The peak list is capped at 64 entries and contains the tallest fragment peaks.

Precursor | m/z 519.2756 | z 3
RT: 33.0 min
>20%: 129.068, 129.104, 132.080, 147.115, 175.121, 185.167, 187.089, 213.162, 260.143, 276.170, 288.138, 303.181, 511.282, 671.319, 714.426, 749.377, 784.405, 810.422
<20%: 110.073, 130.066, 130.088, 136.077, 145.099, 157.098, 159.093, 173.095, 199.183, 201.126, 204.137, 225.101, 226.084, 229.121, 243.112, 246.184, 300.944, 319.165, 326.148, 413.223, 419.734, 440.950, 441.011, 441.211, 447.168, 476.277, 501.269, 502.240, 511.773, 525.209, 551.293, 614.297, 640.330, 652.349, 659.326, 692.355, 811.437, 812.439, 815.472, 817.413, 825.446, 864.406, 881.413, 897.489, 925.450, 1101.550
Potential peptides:
- LVNQGM[Oxidation]ILGSNHEK [0.99]
Mods: oxidation on M6
Calculated monoisotopic mass: 1554.7824 Da
Precursor error: +14.5 ppm
Backbone bonds with an ion: 8 of 13
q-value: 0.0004
Observed mass: 1554.805 Da
Stretches of unproven order: L1-V2, N3-Q4, G5-M6, S10-N11, H12-E13
Fragment matches: 110.073 imm H; 129.104 y1-H2O; 130.088 y1-NH3; 147.115 y1; 185.167 a2; 213.162 b2; 413.223 y3; 447.168 int NQGM[Oxidation]; 614.297 y5; 659.326 b6; 671.319 y6; 784.405 y7; 897.489 y8; 1101.550 y10

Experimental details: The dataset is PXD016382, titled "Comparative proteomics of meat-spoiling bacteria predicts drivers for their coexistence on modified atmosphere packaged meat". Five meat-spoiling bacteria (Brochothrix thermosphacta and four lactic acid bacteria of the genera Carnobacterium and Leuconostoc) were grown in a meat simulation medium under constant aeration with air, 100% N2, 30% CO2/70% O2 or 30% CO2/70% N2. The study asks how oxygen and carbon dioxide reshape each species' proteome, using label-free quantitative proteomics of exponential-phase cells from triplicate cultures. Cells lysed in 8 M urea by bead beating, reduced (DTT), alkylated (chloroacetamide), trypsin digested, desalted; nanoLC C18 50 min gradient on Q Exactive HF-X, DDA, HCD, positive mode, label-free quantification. Sample conditions: material: bacterial cells; medium: meat simulation medium; time: exponential growth phase. The enzyme used for digestion was trypsin. Fragment spectra were generated by HCD and measured on Q Exactive HF-X.